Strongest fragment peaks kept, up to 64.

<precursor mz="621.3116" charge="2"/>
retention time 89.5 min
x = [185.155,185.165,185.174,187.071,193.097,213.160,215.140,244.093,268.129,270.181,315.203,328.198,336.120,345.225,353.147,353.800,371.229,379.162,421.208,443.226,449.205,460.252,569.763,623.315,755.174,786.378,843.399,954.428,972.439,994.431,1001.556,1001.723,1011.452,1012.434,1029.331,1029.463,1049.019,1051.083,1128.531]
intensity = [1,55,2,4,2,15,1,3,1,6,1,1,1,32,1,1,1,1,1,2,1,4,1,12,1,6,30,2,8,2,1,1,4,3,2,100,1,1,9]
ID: LVGEGYYDGIR
How sure: 99%
Could also be: none in contention
Modified residues: none | Formula: C56H84N14O18 | Calculated mass: 1240.6088 Da | Precursor mass error: -0.1 ppm | Share of listed intensity explained: 92% | Bonds covered: 9 of 10 | Organism: Chlorobaculum tepidum | Stretches of unproven order: I10-R11
Peak labels: a2 = 185.165; GE internal = 187.071; b2 = 213.160; GEG internal = 244.093; b3 = 270.181; y3-NH3 = 328.198; YDG internal = 336.120; y3 = 345.225; y4-NH3 = 443.226; YDGI internal = 449.205; y4 = 460.252; y5 = 623.315; y6 = 786.378; y7 = 843.399; b9 = 954.428; y8 = 972.439; y9-H2O = 1011.452; y9-NH3 = 1012.434; y9 = 1029.463; y10 = 1128.531

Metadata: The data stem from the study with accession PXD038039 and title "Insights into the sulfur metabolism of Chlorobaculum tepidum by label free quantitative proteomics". Sample origin: Chlorobaculum tepidum TLS. Conditions of this sample: material: whole cell lysate; time: 20 hours post incubation. The protein sample was treated with trypsin for digestion. For these spectra the fragmentation method was HCD.